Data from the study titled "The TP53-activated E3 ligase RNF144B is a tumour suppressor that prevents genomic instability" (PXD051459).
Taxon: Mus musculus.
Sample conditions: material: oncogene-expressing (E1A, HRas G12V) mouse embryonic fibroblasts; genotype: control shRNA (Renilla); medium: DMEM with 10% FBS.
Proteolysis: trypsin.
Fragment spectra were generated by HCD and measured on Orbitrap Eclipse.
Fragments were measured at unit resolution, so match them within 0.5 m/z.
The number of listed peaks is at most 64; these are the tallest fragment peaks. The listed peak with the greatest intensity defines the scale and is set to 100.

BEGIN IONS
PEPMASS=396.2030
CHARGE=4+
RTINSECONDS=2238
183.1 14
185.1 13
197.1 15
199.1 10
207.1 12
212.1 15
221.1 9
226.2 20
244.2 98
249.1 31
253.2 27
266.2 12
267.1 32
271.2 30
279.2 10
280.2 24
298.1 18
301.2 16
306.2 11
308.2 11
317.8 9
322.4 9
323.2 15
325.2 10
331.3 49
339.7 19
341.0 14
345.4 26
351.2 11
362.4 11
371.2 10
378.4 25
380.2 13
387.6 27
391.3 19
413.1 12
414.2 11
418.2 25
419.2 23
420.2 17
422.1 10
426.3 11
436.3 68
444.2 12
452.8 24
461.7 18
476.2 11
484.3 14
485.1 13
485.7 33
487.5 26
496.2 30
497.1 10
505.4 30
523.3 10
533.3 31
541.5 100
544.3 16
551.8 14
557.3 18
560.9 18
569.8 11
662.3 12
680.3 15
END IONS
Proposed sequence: EHLYHLESELSPK
Probability: 99%
Monoisotopic mass: 1580.7835 Da; Share of listed intensity explained: 25%; Bond coverage: 7 of 12; Measured neutral mass: 1580.783 Da
Fragment annotation: 244.2 -> y2 | 331.3 -> y3 | 267.1 -> b2 | 249.1 -> b2-H2O | 496.2 -> b8-H2O 2+ | 505.4 -> b8 2+ | 680.3 -> b5 | 380.2 -> b3 | 444.2 -> y4 | 662.3 -> b5-H2O | 569.8 -> b9 2+